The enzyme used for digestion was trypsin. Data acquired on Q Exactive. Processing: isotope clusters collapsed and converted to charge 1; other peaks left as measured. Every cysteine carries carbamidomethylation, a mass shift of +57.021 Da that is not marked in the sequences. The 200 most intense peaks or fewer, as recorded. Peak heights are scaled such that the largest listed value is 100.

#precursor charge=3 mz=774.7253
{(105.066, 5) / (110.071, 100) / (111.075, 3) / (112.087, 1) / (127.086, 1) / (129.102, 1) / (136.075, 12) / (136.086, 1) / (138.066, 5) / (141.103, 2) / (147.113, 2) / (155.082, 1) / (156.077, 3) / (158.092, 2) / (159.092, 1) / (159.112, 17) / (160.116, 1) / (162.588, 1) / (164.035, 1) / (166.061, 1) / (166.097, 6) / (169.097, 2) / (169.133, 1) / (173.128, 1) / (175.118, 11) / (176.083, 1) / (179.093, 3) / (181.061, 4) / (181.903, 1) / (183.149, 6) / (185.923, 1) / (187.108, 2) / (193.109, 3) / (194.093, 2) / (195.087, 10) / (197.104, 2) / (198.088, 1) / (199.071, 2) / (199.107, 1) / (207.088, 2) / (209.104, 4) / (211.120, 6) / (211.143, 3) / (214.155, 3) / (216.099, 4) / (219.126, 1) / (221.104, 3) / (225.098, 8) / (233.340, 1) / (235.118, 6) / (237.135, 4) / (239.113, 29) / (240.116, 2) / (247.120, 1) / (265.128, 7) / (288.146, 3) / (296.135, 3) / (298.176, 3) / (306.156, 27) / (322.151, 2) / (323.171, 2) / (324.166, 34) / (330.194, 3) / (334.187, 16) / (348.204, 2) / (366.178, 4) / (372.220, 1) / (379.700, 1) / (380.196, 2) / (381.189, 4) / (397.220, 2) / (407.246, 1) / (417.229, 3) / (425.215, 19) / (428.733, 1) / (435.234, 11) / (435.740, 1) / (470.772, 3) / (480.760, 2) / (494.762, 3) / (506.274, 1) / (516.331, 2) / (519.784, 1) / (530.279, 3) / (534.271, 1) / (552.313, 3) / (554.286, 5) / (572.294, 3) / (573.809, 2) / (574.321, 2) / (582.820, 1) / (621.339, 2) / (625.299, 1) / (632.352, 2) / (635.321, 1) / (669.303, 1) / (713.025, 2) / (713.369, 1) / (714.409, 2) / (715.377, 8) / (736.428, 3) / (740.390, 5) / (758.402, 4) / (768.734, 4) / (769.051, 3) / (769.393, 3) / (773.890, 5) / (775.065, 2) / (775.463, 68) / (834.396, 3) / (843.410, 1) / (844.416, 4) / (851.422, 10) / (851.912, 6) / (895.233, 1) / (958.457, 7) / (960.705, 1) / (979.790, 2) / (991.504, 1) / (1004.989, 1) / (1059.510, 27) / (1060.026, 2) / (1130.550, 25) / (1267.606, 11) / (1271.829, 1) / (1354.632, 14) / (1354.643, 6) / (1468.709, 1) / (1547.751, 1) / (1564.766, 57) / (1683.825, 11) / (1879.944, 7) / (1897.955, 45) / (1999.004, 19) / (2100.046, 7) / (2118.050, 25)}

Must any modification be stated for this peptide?
No, there is none to report.

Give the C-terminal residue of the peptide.
Arginine, R.

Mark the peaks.
imm. H: 110.071
imm. H isotope: 111.075
imm. R-NH3: 112.087
imm. Y: 136.075
y_1-NH3: 158.092
a_2: 159.112
a_2 isotope: 160.116
b_3 2+: 162.588
b_2-H2O: 169.097
y_1: 175.118
int. PI-CO: 183.149
b_2: 187.108
int. SH-CO: 197.104
int. TN-H2O: 198.088
int. TP: 199.107
int. SH-H2O: 207.088
int. HA: 209.104
int. HT-CO: 211.120
int. PI: 211.143
int. TN: 216.099
int. HT-H2O: 221.104
int. SH: 225.098
int. HP: 235.118
int. VH: 237.135
int. HT: 239.113
int. HT isotope: 240.116
int. SHA: 296.135
int. TPV: 298.176
b_3-H2O: 306.156
b_3: 324.166
int. PVH: 334.187
int. HPI: 348.204
y_3-NH3: 372.220
b_7 2+: 379.700
a_4: 397.220
b_4: 425.215
int. VHTP: 435.234
int. PISHA: 506.274
y_4: 552.313
b_6: 621.339
y_10-H2O 2+: 625.299
y_11-NH3 2+: 669.303
y_5: 715.377
b_7-H2O: 740.390
b_7: 758.402
p-NH3 3+: 769.051
y_6: 844.416
y_14 2+: 851.422
y_7: 958.457
y_17-NH3 2+: 991.504
y_8: 1059.510
y_18-NH3 2+: 1060.026
y_9: 1130.550
y_10: 1267.606
y_11: 1354.643
y_13-NH3: 1547.751
y_13: 1564.766
y_14-H2O: 1683.825
y_16-H2O: 1879.944
y_16: 1897.955
y_17: 1999.004
y_18-H2O: 2118.050

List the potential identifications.
1. SVHTPVHPISHATNEYYLTR (99%)

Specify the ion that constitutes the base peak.
m/z 110.071, ion imm. H, the immonium ion of histidine.

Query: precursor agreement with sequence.
The calculated m/z is 774.7257, so the error is -0.5 ppm.

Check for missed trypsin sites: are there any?
Missed cleavages: none.

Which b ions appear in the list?
b2, b3, b4, b6 and b7.